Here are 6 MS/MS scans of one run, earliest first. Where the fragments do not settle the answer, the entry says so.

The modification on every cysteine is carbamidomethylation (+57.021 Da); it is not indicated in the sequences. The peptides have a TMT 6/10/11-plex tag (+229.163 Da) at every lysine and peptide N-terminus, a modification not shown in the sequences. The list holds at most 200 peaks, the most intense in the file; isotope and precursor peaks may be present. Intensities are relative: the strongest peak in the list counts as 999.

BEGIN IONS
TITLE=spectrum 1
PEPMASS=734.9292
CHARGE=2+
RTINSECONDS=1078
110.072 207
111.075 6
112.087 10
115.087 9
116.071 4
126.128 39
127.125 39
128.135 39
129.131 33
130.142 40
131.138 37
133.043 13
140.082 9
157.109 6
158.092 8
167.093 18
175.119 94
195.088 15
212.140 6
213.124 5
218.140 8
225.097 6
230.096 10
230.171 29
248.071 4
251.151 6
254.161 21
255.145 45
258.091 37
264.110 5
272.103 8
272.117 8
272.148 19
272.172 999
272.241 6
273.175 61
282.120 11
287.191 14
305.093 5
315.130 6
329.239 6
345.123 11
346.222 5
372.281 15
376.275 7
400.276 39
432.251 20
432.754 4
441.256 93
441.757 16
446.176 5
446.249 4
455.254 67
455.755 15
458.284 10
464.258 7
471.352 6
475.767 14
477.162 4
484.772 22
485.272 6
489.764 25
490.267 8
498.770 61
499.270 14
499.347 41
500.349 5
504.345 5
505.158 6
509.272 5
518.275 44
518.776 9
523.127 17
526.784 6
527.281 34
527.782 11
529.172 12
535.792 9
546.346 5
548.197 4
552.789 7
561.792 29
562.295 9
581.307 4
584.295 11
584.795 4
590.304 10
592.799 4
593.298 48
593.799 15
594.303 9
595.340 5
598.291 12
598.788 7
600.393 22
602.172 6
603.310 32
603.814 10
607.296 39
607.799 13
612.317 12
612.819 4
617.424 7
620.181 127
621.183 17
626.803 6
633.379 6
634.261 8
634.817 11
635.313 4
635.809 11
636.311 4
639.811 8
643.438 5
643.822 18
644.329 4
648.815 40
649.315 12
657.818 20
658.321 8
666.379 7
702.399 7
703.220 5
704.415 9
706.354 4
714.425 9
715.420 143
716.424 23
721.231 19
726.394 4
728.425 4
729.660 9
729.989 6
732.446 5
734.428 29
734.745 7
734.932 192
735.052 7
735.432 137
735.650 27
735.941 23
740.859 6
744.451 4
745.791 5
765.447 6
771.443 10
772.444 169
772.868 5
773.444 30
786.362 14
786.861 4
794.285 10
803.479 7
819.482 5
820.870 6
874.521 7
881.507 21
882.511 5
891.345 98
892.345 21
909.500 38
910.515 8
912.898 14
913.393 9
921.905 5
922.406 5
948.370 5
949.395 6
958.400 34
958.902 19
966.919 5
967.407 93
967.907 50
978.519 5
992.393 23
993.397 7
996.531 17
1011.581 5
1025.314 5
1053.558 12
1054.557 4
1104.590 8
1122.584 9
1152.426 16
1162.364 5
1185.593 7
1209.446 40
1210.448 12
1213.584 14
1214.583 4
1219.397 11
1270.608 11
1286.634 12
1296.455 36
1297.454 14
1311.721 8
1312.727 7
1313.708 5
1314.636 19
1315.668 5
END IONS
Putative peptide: VEHAVAEGAK 0.60
Assigned peaks: [(110.072, "imm. H"), (111.075, "imm. H iso1"), (126.128, "tag reporter"), (127.125, "tag reporter"), (128.135, "tag reporter"), (129.131, "tag reporter"), (130.142, "tag reporter"), (131.138, "tag reporter"), (230.171, "cleaved tag"), (329.239, "b1"), (376.275, "y1"), (458.284, "b2"), (595.340, "b3"), (633.379, "y4"), (666.379, "b4"), (704.415, "y5"), (734.932, "p^2"), (735.432, "p^2 iso1"), (735.941, "p^2 iso2"), (765.447, "b5"), (803.479, "y6"), (874.521, "y7"), (1011.581, "y8")]
Probable co-eluting peptide: GIVTDGHSGCTPCSCDPR (3+, m/z 735.66): y1 175.119, y2 272.172, b2 400.276, b3 499.347, b4 600.393, y5 634.261, b5 715.420, b6 772.444, y7 891.345, b7 909.500, y8 992.393, b8 996.531, b9 1053.558, y9 1152.426, y10 1209.446, b10 1213.584, b11 1314.636

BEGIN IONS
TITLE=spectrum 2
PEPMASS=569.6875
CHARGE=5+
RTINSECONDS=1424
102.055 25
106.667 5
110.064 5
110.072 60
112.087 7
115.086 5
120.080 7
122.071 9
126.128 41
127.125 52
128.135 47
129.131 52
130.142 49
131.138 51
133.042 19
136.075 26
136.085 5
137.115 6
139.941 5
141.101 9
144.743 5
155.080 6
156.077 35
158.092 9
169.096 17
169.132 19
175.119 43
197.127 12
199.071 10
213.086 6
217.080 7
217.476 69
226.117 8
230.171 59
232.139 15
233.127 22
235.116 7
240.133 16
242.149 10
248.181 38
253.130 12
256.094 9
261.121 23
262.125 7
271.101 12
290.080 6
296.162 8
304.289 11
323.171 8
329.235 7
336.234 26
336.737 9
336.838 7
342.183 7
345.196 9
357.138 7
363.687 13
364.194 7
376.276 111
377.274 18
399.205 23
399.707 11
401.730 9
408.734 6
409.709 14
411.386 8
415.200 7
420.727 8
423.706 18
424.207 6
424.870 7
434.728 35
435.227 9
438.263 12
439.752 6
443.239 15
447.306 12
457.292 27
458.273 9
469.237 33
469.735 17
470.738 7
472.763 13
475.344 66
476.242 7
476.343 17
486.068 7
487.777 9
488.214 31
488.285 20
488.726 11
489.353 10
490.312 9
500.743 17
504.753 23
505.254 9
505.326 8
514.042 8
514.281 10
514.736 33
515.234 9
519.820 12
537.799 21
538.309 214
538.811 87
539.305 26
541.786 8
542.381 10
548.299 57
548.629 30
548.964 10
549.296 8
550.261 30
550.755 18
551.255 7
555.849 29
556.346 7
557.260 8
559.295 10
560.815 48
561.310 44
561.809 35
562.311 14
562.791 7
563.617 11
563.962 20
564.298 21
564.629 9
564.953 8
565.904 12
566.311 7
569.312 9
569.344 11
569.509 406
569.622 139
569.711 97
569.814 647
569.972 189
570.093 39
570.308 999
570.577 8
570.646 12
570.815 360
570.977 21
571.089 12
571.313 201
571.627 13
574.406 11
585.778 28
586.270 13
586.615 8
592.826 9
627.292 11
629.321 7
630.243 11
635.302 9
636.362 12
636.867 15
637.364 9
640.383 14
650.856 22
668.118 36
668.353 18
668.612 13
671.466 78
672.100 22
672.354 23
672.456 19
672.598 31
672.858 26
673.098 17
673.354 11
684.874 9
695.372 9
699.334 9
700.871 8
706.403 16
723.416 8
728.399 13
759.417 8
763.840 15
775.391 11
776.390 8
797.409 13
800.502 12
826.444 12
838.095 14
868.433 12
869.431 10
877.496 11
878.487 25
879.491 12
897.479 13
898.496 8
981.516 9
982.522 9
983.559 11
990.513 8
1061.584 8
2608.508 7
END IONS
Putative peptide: AHSSGGAACAATGSEPAATCEPVVK 0.99
Modifications: only the fixed ones
Monoisotopic mass: 2843.3948 Da
Mass error: +2.2 ppm
From protein: 2',5'-phosphodiesterase 12 (Pde12, Q6AXQ5)
Order not fixed by the main ion series: A1-H2, S3-G6, T12-E15, P16-A18, T19-C20
Assigned peaks: [(102.055, "imm. E"), (110.072, "imm. H"), (126.128, "tag reporter"), (127.125, "tag reporter"), (128.135, "tag reporter"), (129.131, "tag reporter"), (130.142, "tag reporter"), (131.138, "tag reporter"), (133.042, "imm. C(cam)"), (230.171, "cleaved tag"), (240.133, "internal-PAA"), (336.234, "y4^2"), (336.737, "y4^2 iso1"), (363.687, "b6^2"), (376.276, "y1"), (399.205, "b7^2"), (399.707, "b7^2 iso1"), (434.728, "b8^2"), (435.227, "b8^2 iso1"), (438.263, "b2"), (475.344, "y2"), (476.343, "y2 iso1"), (514.736, "b9^2"), (515.234, "b9^2 iso1"), (550.261, "b10^2"), (574.406, "y3"), (585.778, "b11^2"), (627.292, "b12-18^2"), (650.856, "y10^2"), (671.466, "y4"), (699.334, "b14-18^2"), (763.840, "b15-18^2"), (797.409, "b7"), (800.502, "y5"), (868.433, "b8"), (869.431, "b8 iso1"), (1061.584, "y7")]

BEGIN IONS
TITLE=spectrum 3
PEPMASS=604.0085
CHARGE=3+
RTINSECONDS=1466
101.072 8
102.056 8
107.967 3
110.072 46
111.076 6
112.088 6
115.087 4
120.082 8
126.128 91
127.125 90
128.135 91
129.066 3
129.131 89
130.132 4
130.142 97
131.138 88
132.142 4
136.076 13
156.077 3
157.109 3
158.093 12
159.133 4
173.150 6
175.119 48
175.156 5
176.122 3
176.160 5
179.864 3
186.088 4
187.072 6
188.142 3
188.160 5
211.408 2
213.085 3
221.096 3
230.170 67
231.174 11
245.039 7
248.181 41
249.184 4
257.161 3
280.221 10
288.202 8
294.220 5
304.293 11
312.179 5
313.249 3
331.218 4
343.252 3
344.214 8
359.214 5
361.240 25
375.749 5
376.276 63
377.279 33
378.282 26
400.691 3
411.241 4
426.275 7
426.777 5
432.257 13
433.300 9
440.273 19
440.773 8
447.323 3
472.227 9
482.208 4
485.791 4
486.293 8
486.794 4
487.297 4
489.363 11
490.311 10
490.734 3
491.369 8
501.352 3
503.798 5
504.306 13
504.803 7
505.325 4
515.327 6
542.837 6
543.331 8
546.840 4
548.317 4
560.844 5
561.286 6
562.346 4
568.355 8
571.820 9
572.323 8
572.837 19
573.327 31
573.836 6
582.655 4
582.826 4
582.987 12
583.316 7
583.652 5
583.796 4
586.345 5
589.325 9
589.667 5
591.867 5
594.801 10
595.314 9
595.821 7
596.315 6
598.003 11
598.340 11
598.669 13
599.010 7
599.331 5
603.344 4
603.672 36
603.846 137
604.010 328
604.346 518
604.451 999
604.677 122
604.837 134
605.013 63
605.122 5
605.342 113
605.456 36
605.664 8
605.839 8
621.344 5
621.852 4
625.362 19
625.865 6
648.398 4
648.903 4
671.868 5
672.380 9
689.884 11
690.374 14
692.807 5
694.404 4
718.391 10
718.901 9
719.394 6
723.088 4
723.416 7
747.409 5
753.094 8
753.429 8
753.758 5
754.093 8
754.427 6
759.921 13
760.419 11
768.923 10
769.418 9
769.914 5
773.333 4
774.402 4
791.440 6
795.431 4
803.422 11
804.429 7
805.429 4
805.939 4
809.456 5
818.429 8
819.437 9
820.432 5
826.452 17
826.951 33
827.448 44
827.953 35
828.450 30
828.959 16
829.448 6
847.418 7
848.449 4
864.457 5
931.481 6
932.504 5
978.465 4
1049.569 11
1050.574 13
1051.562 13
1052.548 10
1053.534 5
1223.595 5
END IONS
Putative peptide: KYEQIEEGTVR 0.99
Modifications: only the fixed ones
Monoisotopic mass: 1809.0038 Da
Mass error: -0.1 ppm
Order not fixed by the main ion series: none
Assigned peaks: [(101.072, "imm. Q"), (102.056, "imm. E"), (112.088, "imm. R-17"), (126.128, "tag reporter"), (127.125, "tag reporter"), (128.135, "tag reporter"), (129.131, "tag reporter"), (130.132, "tag reporter"), (130.142, "tag reporter"), (131.138, "tag reporter"), (132.142, "tag reporter iso1"), (136.076, "imm. Y"), (157.109, "y1-18"), (158.093, "y1-17"), (175.119, "y1"), (176.122, "y1 iso1"), (230.170, "cleaved tag"), (231.174, "cleaved tag iso1"), (257.161, "y2-17"), (294.220, "b1^2"), (375.749, "b2^2"), (432.257, "y4"), (440.273, "b3^2"), (440.773, "b3^2 iso1"), (504.306, "b4^2"), (504.803, "b4^2 iso1"), (560.844, "b5^2"), (598.003, "p-18^3"), (598.340, "p-18^3 iso1"), (604.010, "p^3"), (604.346, "p^3 iso1"), (604.677, "p^3 iso2"), (605.013, "p^3 iso3"), (625.362, "b6^2"), (625.865, "b6^2 iso1"), (689.884, "b7^2"), (718.391, "b8^2"), (759.921, "b9-18^2"), (760.419, "b9-18^2 iso1"), (768.923, "b9^2"), (803.422, "y7"), (804.429, "y7 iso1"), (805.429, "y7 iso2"), (809.456, "b10-18^2"), (931.481, "y8"), (1223.595, "y10")]

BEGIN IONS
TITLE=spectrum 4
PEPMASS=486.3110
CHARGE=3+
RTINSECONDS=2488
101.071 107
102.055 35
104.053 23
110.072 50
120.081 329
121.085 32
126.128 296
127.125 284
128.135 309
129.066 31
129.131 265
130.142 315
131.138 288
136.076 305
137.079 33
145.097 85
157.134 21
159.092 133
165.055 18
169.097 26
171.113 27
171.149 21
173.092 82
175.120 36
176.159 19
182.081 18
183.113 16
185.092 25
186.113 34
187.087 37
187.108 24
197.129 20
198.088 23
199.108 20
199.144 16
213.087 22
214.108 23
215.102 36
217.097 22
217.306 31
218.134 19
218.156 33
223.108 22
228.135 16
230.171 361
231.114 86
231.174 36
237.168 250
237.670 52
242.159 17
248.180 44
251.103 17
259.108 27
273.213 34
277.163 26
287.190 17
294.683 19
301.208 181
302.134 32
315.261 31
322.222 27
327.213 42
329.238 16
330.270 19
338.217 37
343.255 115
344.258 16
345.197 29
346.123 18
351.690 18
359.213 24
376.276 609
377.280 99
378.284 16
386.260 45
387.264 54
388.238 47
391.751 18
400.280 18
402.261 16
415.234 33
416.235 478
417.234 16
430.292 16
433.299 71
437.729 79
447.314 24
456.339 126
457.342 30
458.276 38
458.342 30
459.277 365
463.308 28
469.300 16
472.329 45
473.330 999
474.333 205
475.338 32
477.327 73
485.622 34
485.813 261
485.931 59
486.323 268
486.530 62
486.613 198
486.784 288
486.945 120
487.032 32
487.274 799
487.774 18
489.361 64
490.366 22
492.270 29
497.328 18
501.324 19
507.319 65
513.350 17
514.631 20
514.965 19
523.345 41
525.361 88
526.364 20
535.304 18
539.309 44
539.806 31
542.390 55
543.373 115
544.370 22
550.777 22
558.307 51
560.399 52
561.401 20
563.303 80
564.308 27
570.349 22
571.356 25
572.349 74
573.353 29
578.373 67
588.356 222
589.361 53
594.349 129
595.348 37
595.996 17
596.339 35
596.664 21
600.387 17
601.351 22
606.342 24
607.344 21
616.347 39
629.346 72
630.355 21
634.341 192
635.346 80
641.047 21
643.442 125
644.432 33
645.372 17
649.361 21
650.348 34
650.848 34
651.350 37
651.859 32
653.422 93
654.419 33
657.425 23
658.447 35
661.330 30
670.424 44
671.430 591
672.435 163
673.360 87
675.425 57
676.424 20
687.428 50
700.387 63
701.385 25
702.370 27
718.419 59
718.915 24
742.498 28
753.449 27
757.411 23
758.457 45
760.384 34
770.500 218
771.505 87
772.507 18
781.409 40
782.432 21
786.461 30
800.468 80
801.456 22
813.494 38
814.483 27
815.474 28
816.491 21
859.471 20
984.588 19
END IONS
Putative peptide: IISQVVDPK 0.99
Modifications: only the fixed ones
Monoisotopic mass: 1455.9067 Da
Mass error: +3.1 ppm
Order not fixed by the main ion series: none
Assigned peaks: [(101.071, "imm. Q"), (126.128, "tag reporter"), (127.125, "tag reporter"), (128.135, "tag reporter"), (129.131, "tag reporter"), (130.142, "tag reporter"), (131.138, "tag reporter"), (230.171, "cleaved tag"), (231.174, "cleaved tag iso1"), (237.168, "y2^2"), (237.670, "y2^2 iso1"), (294.683, "y3^2"), (315.261, "a1"), (343.255, "b1"), (344.258, "b1 iso1"), (376.276, "y1"), (377.280, "y1 iso1"), (378.284, "y1 iso2"), (456.339, "b2"), (457.342, "b2 iso1"), (473.330, "y2"), (474.333, "y2 iso1"), (475.338, "y2 iso2"), (525.361, "b3-18"), (526.364, "b3-18 iso1"), (543.373, "b3"), (570.349, "y3-18"), (588.356, "y3"), (589.361, "y3 iso1"), (653.422, "b4-18"), (654.419, "b4-18 iso1"), (671.430, "b4"), (672.435, "b4 iso1"), (687.428, "y4"), (770.500, "b5"), (771.505, "b5 iso1"), (772.507, "b5 iso2"), (984.588, "b7")]

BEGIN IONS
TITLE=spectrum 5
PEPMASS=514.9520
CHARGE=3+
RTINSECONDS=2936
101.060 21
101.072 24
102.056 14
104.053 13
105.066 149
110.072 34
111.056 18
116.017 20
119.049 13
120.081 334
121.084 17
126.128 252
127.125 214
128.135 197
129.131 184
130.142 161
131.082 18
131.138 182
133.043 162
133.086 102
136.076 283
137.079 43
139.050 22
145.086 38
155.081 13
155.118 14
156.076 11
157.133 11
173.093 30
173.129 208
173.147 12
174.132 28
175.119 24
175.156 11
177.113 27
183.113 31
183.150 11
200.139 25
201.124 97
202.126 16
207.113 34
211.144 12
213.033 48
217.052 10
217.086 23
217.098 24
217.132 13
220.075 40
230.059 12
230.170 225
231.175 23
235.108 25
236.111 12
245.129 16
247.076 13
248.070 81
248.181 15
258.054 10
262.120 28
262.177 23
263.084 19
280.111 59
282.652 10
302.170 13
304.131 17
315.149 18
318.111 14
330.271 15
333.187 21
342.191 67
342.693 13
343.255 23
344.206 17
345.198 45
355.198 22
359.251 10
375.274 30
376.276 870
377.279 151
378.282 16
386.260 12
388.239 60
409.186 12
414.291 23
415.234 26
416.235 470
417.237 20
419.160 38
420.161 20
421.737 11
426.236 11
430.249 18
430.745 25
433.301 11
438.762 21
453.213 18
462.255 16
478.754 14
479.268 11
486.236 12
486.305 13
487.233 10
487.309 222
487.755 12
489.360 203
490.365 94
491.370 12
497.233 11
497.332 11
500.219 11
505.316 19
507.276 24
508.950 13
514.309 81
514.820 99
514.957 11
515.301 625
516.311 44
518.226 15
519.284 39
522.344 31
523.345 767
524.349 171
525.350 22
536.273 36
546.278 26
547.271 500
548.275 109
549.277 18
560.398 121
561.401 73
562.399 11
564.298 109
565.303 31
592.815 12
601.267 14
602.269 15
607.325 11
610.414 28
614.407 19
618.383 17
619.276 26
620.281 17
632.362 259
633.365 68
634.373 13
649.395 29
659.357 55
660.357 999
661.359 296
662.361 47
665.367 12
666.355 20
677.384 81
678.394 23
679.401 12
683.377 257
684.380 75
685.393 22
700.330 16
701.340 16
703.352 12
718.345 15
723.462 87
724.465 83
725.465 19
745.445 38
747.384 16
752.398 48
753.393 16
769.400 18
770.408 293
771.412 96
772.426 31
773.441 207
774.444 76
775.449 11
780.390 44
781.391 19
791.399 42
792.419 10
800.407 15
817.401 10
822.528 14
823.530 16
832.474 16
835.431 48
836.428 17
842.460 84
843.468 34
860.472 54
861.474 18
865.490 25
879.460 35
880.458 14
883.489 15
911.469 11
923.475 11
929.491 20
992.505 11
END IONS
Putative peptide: EMVASLFCK 0.50; EMVASLCFK 0.05
Assigned peaks (best match): [(102.056, "imm. E"), (104.053, "imm. M"), (120.081, "imm. F"), (121.084, "imm. F iso1"), (126.128, "tag reporter"), (127.125, "tag reporter"), (128.135, "tag reporter"), (129.131, "tag reporter"), (130.142, "tag reporter"), (131.138, "tag reporter"), (133.043, "imm. C(cam)"), (230.170, "cleaved tag"), (231.175, "cleaved tag iso1"), (342.191, "y3^2"), (342.693, "y3^2 iso1"), (359.251, "y1-17"), (376.276, "y1"), (377.279, "y1 iso1"), (378.282, "y1 iso2"), (462.255, "a2"), (508.950, "p-18^3"), (519.284, "y2-17"), (592.815, "y8^2"), (632.362, "a4"), (633.365, "a4 iso1"), (634.373, "a4 iso2"), (660.357, "b4"), (661.359, "b4 iso1"), (662.361, "b4 iso2"), (665.367, "y3-18"), (666.355, "y3-17"), (683.377, "y3"), (684.380, "y3 iso1"), (747.384, "b5"), (832.474, "a6"), (842.460, "b6-18"), (843.468, "b6-18 iso1"), (860.472, "b6"), (861.474, "b6 iso1"), (865.490, "y5-18"), (883.489, "y5")]

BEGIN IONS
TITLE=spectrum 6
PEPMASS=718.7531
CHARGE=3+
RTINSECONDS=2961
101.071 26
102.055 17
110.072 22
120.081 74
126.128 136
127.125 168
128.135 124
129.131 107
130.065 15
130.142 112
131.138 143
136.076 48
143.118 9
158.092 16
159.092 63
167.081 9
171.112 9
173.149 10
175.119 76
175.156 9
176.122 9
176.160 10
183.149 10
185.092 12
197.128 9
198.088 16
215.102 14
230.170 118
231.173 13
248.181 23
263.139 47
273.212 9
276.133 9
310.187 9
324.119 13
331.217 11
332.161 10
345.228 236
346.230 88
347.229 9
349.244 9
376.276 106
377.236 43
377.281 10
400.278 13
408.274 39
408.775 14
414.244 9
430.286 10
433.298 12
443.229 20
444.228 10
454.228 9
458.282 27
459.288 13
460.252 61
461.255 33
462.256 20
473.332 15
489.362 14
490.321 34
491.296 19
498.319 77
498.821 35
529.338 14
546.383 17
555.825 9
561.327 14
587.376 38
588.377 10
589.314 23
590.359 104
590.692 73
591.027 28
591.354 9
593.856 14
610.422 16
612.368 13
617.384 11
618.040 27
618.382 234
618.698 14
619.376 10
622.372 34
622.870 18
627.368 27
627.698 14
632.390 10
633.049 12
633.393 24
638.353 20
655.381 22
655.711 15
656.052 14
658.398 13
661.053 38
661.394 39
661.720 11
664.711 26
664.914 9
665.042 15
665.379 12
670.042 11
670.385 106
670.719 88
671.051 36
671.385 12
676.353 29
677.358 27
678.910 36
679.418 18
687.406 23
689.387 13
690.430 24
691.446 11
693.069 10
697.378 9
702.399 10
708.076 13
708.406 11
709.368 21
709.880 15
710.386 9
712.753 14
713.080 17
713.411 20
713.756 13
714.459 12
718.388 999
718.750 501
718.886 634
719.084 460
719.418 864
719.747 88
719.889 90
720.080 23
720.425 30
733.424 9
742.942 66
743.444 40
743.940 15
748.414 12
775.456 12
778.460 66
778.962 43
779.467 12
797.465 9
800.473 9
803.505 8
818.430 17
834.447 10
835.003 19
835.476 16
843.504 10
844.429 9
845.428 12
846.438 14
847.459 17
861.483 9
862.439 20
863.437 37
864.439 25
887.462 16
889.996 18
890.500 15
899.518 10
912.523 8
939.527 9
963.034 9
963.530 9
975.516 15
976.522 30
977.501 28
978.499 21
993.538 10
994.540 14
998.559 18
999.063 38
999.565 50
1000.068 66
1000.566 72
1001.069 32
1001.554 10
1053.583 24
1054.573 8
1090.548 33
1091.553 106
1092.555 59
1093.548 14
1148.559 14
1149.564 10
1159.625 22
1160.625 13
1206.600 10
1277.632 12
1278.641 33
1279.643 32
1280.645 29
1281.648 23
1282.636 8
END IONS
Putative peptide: TMVQELLDFKDK 0.90
Modifications: only the fixed ones
Monoisotopic mass: 2153.2375 Da
Mass error: +0.0 ppm
From protein: Cullin-4B (Cul4b, A6JMK5)
Order not fixed by the main ion series: M2-V3, L6-D8, F9-D11
Assigned peaks: [(101.071, "imm. Q"), (102.055, "imm. E"), (120.081, "imm. F"), (126.128, "tag reporter"), (127.125, "tag reporter"), (128.135, "tag reporter"), (129.131, "tag reporter"), (130.142, "tag reporter"), (131.138, "tag reporter"), (230.170, "cleaved tag"), (231.173, "cleaved tag iso1"), (331.217, "b1"), (376.276, "y1"), (377.281, "y1 iso1"), (498.319, "y4^2"), (498.821, "y4^2 iso1"), (561.327, "b3"), (661.394, "a4"), (689.387, "b4"), (712.753, "p-18^3"), (718.750, "p^3"), (719.084, "p^3 iso1"), (719.418, "p^3 iso2"), (719.747, "p^3 iso3"), (797.465, "y9^2"), (818.430, "b5"), (889.996, "b11^2"), (890.500, "b11^2 iso1"), (912.523, "y11^2"), (1159.625, "b8"), (1160.625, "b8 iso1")]

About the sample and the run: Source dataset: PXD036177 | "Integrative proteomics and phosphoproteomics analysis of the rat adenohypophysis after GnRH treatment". The sample material stems from Rattus norvegicus. Experimental condition: material: adenohypophysis; multiplexed conditions: negative control and GnRH (gonadorelin) treated. The proteins had been digested by trypsin. MS2 spectra: HCD, acquired on Q Exactive HF.